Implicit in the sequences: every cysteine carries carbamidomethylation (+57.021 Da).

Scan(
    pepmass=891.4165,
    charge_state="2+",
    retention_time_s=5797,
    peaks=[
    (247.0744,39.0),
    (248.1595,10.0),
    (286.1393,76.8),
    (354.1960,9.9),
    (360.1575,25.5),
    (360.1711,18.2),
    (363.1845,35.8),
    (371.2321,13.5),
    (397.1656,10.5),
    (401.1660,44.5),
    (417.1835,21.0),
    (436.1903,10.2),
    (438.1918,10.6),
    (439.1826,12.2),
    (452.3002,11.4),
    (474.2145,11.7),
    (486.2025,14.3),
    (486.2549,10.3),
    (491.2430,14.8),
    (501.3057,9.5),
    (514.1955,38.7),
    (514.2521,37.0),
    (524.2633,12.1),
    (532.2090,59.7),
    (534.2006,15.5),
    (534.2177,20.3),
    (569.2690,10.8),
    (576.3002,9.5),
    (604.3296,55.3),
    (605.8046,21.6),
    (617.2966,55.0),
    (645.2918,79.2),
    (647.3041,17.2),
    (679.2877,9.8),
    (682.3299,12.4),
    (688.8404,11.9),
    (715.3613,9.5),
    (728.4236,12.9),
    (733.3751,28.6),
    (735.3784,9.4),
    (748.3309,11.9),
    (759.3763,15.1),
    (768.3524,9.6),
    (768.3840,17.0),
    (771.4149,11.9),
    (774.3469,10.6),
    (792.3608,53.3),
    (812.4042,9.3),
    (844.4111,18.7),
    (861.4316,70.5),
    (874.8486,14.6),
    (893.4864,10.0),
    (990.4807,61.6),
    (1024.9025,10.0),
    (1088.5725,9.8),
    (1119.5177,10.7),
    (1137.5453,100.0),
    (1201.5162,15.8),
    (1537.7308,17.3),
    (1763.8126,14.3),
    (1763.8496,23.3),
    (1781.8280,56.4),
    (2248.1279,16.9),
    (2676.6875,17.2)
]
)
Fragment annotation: {"248.1595": "y2", "363.1845": "y3", "491.2430": "y4", "604.3296": "y5", "733.3751": "y6", "861.4316": "y7", "990.4807": "y8", "1137.5453": "y9", "569.2690": "y9 2+", "768.3840": "y13 2+", "247.0744": "b2", "360.1575": "b3", "417.1835": "b4", "532.2090": "b5", "645.2918": "b6", "792.3608": "b7", "474.2145": "y4-NH3", "715.3613": "y6-H2O", "844.4111": "y7-NH3", "1119.5177": "y9-H2O", "617.2966": "y10-NH3 2+", "759.3763": "y13-H2O 2+", "514.1955": "b5-H2O", "774.3469": "b7-H2O", "1781.8280": "p", "286.1393": "internal-DLG", "401.1660": "internal-DLGD", "534.2177": "internal-FEQE"}
Peptide call: MDLGDIFEQELQDTK, 0.99
Modifications: none
Elemental formula: C76H120N18O29S
Theoretical neutral mass: 1780.8189 Da
Bonds covered: 12 of 14
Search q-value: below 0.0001
From protein: Probable vesicular-fusion protein sec17 homolog (sec17, Q9P4X4)
Organism: Schizosaccharomyces pombe

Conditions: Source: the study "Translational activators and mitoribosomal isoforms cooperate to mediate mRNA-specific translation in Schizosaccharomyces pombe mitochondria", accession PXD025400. The sample under study is from Schizosaccharomyces pombe 927. Sample details: material: mitochondria; extract: anti-cMyc immunoprecipitate. The peptides result from digestion with trypsin. Tandem mass spectra were obtained on timsTOF Pro.